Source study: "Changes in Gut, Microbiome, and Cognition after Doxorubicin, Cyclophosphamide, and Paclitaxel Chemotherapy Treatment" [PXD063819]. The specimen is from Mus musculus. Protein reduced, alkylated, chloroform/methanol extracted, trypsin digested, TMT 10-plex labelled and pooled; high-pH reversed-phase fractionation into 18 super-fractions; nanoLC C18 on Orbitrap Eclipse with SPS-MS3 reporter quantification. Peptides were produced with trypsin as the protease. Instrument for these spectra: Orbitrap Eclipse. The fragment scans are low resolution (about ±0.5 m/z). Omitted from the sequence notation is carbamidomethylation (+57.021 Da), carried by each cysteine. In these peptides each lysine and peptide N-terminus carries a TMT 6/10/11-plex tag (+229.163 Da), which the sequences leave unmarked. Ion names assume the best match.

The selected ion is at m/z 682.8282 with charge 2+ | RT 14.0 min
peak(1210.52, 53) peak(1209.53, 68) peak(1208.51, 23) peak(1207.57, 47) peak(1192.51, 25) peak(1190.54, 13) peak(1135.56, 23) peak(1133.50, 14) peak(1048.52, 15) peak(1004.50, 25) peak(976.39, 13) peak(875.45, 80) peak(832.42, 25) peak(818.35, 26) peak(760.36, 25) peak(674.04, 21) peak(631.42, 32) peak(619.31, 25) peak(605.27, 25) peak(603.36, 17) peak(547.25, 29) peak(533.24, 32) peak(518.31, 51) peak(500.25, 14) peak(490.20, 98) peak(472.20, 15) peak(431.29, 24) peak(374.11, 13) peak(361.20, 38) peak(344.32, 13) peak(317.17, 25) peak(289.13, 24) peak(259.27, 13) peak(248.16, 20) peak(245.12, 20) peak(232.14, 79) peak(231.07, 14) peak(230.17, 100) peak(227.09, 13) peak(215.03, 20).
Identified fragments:
- y2 +GR, 232.14
- y3 +E, 361.20
- y4 +E, 490.20
- y5 +D, 605.27
- y9, 1048.52
- b1 +S, 317.17
- b2 +N, 431.29
- b3 +S, 518.31
- b4 +L, 631.42
- b5 +E, 760.36
- b6 +D, 875.45
- b7 +E, 1004.50
- b8 +E, 1133.50
- b9 +G, 1190.54
- y4-18, 472.20
- b3-18, 500.25
- a1, 289.13
- a4, 603.36
- p-18^2, 674.04
Ranking:
  SNSLEDEEGR [99%]
Chemical formula: C51[13C]4H90N15[15N]O24; Calculated monoisotopic mass: 1363.6418 Da; Error: +0.0 ppm; Intensity explained: 51%; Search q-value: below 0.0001; Source protein: Trafficking protein particle complex 8 (Trappc8, A0A286YCX6); Neutral mass: 1363.642 Da; Residues the ladder does not order: none